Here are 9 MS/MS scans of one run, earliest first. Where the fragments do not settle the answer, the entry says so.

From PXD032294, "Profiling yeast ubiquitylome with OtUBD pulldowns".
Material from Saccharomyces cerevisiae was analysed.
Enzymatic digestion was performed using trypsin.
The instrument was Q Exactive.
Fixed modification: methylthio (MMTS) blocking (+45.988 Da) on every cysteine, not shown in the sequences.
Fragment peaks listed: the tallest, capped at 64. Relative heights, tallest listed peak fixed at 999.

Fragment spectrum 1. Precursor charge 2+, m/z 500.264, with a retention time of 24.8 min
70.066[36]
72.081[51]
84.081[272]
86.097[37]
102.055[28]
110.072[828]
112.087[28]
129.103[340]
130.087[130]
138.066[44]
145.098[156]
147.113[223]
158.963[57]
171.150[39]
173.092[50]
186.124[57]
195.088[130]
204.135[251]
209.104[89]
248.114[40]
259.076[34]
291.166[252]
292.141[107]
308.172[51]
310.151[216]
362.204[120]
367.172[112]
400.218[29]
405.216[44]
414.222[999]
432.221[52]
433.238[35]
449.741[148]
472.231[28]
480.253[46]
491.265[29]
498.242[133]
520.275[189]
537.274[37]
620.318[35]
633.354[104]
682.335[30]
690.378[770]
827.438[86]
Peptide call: TAHGISAASGK
P(correct): 0.99
Taxon: Saccharomyces cerevisiae
Explained peaks: 84.081 -> K-NH3 immonium, 86.097 -> L/I immonium, 110.072 -> H immonium, 129.103 -> y1-H2O, 130.087 -> y1-NH3, 145.098 -> a2, 147.113 -> y1, 173.092 -> b2, 186.124 -> y2-H2O, 195.088 -> int HG, 204.135 -> y2, 209.104 -> int AH, 291.166 -> y3, 292.141 -> b3-H2O, 308.172 -> int HGI, 310.151 -> b3, 362.204 -> y4, 367.172 -> b4, 405.216 -> y9-H2O++, 414.222 -> y9++, 433.238 -> y5, 449.741 -> y10++, 480.253 -> b5, 491.265 -> precursor-H2O++, 520.275 -> y6, 620.318 -> b7-H2O, 633.354 -> y7, 690.378 -> y8, 827.438 -> y9

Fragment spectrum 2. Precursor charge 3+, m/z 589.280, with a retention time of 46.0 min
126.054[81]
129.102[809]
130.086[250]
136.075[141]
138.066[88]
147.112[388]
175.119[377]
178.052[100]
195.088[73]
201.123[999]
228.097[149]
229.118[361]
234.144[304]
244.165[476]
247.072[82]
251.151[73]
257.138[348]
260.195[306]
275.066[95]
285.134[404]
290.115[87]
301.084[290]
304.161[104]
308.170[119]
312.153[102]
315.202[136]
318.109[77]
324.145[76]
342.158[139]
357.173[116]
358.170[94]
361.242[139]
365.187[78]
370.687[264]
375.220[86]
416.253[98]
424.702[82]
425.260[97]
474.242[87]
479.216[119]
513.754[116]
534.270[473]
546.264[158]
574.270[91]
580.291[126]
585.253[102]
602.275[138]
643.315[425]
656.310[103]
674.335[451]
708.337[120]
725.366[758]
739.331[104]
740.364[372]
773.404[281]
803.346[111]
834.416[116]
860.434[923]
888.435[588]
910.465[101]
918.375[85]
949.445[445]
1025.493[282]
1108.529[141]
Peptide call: HFGHLM[Oxidation]HYGNEHIR picked at isotope +2
P(correct): 0.99
Taxon: Saccharomyces cerevisiae
Explained peaks: 136.075 -> Y immonium, 175.119 -> y1, 257.138 -> a2, 285.134 -> b2, 308.170 -> int GHL, 324.145 -> b3-H2O, 342.158 -> b3, 425.260 -> y3, 479.216 -> b4, 643.315 -> y10++, 708.337 -> y6-NH3, 725.366 -> y6, 739.331 -> b6, 740.364 -> y12++, 888.435 -> y7, 1025.493 -> y8, 1108.529 -> y9-CH4SO

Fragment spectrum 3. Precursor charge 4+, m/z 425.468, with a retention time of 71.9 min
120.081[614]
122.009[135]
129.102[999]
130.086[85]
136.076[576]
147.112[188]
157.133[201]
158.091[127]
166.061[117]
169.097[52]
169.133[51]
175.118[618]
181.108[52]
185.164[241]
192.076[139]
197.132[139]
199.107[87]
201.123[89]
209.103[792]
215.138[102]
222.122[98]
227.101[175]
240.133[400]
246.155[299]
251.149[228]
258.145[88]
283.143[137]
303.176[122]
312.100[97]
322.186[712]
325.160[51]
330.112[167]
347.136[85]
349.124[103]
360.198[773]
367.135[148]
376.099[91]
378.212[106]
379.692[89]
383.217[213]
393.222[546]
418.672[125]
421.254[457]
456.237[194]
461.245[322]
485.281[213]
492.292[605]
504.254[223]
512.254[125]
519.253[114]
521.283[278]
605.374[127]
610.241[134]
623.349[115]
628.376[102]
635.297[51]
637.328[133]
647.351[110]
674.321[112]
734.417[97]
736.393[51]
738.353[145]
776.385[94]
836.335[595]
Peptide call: AHLVAIEKPECTGQR picked at isotope +1
P(correct): 0.99
Taxon: Saccharomyces cerevisiae
Explained peaks: 158.091 -> y1-NH3, 175.118 -> y1, 181.108 -> a2, 209.103 -> b2, 222.122 -> y4-H2O++, 303.176 -> y2, 322.186 -> b3, 360.198 -> y3, 376.099 -> int PEC, 418.672 -> y7++, 421.254 -> b4, 461.245 -> y4, 492.292 -> b5, 605.374 -> b6, 610.241 -> y5, 734.417 -> b7, 836.335 -> y7

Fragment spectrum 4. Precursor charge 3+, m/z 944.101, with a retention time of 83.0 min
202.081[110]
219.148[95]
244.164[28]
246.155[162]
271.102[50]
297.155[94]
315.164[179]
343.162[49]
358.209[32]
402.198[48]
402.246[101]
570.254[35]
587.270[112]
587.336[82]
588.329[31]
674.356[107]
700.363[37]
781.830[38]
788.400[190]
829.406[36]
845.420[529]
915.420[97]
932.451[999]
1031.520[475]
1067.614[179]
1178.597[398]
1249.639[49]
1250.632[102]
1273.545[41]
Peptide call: NSISNANAM[Oxidation]N[Deamidated]GSISNSAFVSGNSGQGVAR picked at isotope +2
P(correct): 0.70
Other candidates: NSISNAN[Deamidated]AM[Oxidation]NGSISNSAFVSGNSGQGVAR picked at isotope +2 0.10; NSISNANAM[Oxidation]NGSISN[Deamidated]SAFVSGNSGQGVAR picked at isotope +2 0.05
Taxon: Saccharomyces cerevisiae
Explained peaks, assuming the first: 202.081 -> b2, 246.155 -> y2, 297.155 -> b3-H2O, 315.164 -> b3, 402.198 -> b4, 402.246 -> y4, 570.254 -> b6-NH3, 587.270 -> b6, 674.356 -> y7, 788.400 -> y8, 845.420 -> y9, 915.420 -> y10-NH3, 932.451 -> y10, 1031.520 -> y11, 1178.597 -> y12, 1249.639 -> y13, 1250.632 -> y13 M+1, 1273.545 -> b13-H2O

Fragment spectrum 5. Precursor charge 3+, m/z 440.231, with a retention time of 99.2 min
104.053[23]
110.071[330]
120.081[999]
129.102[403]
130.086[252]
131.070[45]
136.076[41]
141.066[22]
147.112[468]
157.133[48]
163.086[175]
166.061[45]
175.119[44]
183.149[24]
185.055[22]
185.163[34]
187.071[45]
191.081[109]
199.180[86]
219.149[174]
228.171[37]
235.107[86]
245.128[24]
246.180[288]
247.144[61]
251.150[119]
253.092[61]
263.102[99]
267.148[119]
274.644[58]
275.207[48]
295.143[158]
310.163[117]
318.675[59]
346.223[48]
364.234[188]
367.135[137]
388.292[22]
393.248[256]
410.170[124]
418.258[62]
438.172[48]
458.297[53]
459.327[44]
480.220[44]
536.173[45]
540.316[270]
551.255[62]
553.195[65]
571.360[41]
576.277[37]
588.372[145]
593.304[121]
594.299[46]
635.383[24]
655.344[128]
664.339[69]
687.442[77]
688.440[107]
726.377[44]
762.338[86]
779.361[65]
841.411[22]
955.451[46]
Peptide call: LIHNN[Deamidated]ADFFVK
P(correct): 0.90
Other candidates: LIHN[Deamidated]NADFFVK 0.10
Positional isomers that this scan does not fully resolve.
Taxon: Saccharomyces cerevisiae
Explained peaks, assuming the first: 110.071 -> H immonium, 120.081 -> F immonium, 129.102 -> y1-H2O, 130.086 -> y1-NH3, 147.112 -> y1, 187.071 -> int N[Deamidated]A, 199.180 -> a2, 219.149 -> int FV-CO, 228.171 -> y2-H2O, 235.107 -> int DF-CO, 246.180 -> y2, 247.144 -> int FV, 251.150 -> int IH, 263.102 -> int DF, 267.148 -> int FF-CO, 295.143 -> int FF, 346.223 -> b3-H2O, 364.234 -> b3, 367.135 -> int HNN[Deamidated], 393.248 -> y3, 410.170 -> int DFF, 438.172 -> int HNN[Deamidated]A, 480.220 -> int IHNN[Deamidated], 540.316 -> y4, 576.277 -> b5-NH3, 593.304 -> b5, 594.299 -> y10-H2O++, 655.344 -> y5, 664.339 -> b6, 726.377 -> y6, 762.338 -> b7-NH3, 779.361 -> b7, 841.411 -> y7, 955.451 -> y8

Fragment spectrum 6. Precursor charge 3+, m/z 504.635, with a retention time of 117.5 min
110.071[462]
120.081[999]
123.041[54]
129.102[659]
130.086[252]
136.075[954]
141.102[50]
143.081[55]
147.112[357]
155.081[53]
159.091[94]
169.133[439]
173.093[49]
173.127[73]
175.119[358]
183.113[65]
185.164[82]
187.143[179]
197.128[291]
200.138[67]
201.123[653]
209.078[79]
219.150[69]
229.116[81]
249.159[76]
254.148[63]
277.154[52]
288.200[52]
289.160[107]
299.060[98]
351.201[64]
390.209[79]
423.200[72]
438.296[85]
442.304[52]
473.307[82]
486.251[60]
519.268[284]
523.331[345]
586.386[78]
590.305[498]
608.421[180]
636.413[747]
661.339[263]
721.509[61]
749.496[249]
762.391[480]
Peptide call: VRPVALLTAANMVR picked at isotope +1
P(correct): 0.99
Taxon: Saccharomyces cerevisiae
Explained peaks: 120.081 -> b2-NH3++, 175.119 -> y1, 519.268 -> y4, 523.331 -> b5, 590.305 -> y5, 608.421 -> a6, 636.413 -> b6, 661.339 -> y6, 721.509 -> a7, 749.496 -> b7, 762.391 -> y7

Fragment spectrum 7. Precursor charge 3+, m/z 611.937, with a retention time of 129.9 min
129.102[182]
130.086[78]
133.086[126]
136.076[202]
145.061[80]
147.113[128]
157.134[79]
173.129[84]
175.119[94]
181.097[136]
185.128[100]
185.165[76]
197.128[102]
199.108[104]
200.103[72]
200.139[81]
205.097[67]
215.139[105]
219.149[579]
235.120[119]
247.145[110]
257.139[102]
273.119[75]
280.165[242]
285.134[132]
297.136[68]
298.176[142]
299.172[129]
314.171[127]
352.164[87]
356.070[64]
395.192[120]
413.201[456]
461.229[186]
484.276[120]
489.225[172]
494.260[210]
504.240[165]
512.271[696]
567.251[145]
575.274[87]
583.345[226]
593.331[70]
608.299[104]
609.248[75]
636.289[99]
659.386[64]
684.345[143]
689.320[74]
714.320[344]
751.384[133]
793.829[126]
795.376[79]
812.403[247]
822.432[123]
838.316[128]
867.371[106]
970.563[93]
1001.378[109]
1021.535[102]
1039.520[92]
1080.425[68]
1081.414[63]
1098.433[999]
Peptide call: VFGFFHPYCNAGGGGEK picked at isotope +1
P(correct): 0.99
Taxon: Saccharomyces cerevisiae
Explained peaks: 129.102 -> y1-H2O, 130.086 -> y1-NH3, 136.076 -> Y immonium, 147.113 -> y1, 219.149 -> a2, 247.145 -> b2, 352.164 -> int FGF, 489.225 -> int GFFH, 504.240 -> y6, 575.274 -> y7, 609.248 -> y12-H2O++, 689.320 -> y8, 793.829 -> y15++, 838.316 -> y9, 867.371 -> y16++, 1001.378 -> y10, 1080.425 -> y11-H2O, 1081.414 -> y11-NH3, 1098.433 -> y11

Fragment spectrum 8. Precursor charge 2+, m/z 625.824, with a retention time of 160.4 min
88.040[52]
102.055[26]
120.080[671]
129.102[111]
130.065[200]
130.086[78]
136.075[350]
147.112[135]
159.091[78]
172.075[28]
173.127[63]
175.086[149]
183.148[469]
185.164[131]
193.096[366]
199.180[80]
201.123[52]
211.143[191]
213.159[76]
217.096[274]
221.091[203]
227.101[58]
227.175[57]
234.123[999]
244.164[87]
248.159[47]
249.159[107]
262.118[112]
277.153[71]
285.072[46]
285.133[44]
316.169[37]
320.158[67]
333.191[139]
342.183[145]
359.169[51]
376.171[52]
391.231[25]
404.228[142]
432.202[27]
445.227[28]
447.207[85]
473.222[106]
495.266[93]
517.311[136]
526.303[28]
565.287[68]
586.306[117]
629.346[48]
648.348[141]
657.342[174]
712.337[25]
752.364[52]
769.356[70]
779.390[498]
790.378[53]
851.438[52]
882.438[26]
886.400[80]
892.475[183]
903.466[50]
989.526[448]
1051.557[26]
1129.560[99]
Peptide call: NFPIMMLAWK
P(correct): 0.99
Taxon: Saccharomyces cerevisiae
Explained peaks: 120.080 -> F immonium, 129.102 -> y1-H2O, 130.086 -> y1-NH3, 147.112 -> y1, 159.091 -> W immonium, 183.148 -> int PI-CO, 211.143 -> int PI, 234.123 -> a2, 262.118 -> b2, 316.169 -> int MLA, 333.191 -> y2, 342.183 -> int PIM, 359.169 -> b3, 376.171 -> int IMM, 404.228 -> y3, 447.207 -> int MMLA, 473.222 -> int PIMM, 495.266 -> y8++, 517.311 -> y4, 586.306 -> int PIMML, 648.348 -> y5, 657.342 -> int PIMMLA, 779.390 -> y6, 892.475 -> y7, 989.526 -> y8

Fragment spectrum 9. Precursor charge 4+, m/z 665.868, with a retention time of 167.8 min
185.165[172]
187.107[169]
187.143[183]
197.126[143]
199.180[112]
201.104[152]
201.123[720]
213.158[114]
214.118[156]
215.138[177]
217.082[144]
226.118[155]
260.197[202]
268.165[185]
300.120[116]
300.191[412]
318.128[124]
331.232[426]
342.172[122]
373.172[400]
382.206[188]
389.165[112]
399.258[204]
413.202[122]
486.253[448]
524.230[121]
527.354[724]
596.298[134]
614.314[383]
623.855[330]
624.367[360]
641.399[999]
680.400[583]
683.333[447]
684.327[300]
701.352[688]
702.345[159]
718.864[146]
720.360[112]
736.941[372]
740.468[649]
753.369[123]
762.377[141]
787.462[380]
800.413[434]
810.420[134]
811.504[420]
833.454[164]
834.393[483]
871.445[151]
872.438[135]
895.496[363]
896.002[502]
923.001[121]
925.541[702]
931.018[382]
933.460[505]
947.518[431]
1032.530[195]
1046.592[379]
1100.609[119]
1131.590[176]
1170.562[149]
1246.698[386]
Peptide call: unidentified